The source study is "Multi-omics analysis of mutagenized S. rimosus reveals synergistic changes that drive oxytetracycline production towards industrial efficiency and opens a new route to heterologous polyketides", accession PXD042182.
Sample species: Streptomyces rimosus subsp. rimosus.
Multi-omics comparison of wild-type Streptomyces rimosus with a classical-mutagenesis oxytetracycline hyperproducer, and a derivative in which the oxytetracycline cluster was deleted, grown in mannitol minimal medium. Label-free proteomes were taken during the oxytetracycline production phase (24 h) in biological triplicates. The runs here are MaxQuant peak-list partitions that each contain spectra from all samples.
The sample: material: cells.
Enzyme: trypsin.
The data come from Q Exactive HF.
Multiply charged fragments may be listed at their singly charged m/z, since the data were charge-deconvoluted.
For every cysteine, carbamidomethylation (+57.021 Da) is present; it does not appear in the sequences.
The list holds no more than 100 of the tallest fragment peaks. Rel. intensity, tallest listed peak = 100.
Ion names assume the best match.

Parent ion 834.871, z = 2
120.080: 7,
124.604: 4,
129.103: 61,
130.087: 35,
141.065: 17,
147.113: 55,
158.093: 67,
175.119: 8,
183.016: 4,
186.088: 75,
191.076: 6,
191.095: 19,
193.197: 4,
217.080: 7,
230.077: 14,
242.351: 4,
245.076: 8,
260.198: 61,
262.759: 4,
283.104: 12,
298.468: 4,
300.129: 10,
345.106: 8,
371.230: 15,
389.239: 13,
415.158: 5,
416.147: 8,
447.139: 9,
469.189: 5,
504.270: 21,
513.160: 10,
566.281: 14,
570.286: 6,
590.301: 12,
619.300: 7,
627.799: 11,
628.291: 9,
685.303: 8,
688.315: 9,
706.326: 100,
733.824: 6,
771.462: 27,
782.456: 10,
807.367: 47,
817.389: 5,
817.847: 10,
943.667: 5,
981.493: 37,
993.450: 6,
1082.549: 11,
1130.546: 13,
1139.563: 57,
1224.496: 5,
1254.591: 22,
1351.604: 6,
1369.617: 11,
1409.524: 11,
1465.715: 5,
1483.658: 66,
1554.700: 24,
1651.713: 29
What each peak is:
mz,ion
147.11,y1+
260.20,y2+
389.24,y3+
504.27,y4+
619.30,y5+
706.33,y6+
981.49,y8+
1082.55,y9+
1139.56,y10+
570.29,y10++
1254.59,y11+
627.80,y11++
1369.62,y12+
685.30,y12++
1483.66,y13+
1554.70,y14+
186.09,b2+
300.13,b3+
415.16,b4+
129.10,y1-H2O+
130.09,y1-NH3+
371.23,y3-H2O+
688.32,y6-H2O+
817.39,y7-NH3+
1351.60,y12-H2O+
733.82,y13-NH3++
283.10,b3-NH3+
513.16,b5-NH3+
158.09,a2+
230.08,internal-ND
245.08,internal-DE
345.11,internal-NDD
447.14,internal-SDDE
120.08,imm F
Best candidate: NANDDGTFKSDDELK
ID confidence: 99%
Other candidates: none close
Molecular formula: C68H105N19O30 | Intensity explained: 75% | Bonds covered: 13 of 14 | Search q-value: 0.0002 | From protein: Sulfurtransferase (SRIMR7_16605, A0ABY3Z0J4) | Organism: Streptomyces rimosus | Observed mass: 1667.727 Da